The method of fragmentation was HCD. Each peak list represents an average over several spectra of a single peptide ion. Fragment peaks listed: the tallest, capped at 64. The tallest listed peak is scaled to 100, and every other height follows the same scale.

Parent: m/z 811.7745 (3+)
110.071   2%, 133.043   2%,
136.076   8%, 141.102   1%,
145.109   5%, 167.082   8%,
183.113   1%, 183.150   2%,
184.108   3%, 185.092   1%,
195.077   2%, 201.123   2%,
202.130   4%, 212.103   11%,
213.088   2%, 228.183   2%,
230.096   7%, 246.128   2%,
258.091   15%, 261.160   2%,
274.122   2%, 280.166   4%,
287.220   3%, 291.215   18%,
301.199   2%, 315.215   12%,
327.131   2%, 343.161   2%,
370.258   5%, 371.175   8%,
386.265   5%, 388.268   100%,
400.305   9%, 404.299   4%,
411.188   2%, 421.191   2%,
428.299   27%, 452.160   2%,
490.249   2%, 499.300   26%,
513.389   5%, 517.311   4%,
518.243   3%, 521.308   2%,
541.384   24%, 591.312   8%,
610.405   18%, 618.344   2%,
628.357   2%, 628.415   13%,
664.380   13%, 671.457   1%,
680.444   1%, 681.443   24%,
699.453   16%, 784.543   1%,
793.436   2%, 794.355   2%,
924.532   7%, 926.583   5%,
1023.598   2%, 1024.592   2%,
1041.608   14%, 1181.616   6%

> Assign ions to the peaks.
291.22 y1; 388.27 y2; 517.31 y3; 664.38 y4; 924.53 y6; 1181.62 y8; 591.31 y8(2+); 202.13 b1; 315.22 b2; 428.30 b3; 541.38 b4; 628.42 b5; 699.45 b6; 926.58 b8; 1041.61 b9; 370.26 y2-18; 499.30 y3-18; 793.44 y5-18; 610.41 b5-18; 681.44 b6-18; 1023.60 b9-18; 287.22 a2; 400.31 a3; 513.39 a4; 671.46 a6; 183.11 internal LS-18; 184.11 internal PN-28; 185.09 internal DP-28; 201.12 internal LS; 212.10 internal PN; 213.09 internal DP; 230.10 internal PC[+57.0215]-28; 246.13 internal C[+57.0215]L-28; 258.09 internal PC[+57.0215]; 261.16 internal LF; 274.12 internal C[+57.0215]L; 327.13 internal NDP; 343.16 internal IND; 371.18 internal PC[+57.0215]L; 421.19 internal C[+57.0215]LF; 518.24 internal PC[+57.0215]LF; 794.36 internal PC[+57.0215]LFFE; 133.04 imm(C(cam)); 145.11 intact tag

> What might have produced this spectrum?
#1 [+144.1021]-GLLLSAINDPNPC[+57.0215]LFFEPK[+144.1021] (prob. 0.99)

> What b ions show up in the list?
b1, b2, b3, b4, b5, b6, b8 and b9.

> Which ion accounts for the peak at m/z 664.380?
m/z: 664.380 | Ion: y4 | Description: the last 4 residues (FEPK), charge 1+

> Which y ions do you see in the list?
y1, y2, y3, y4, y6 and y8.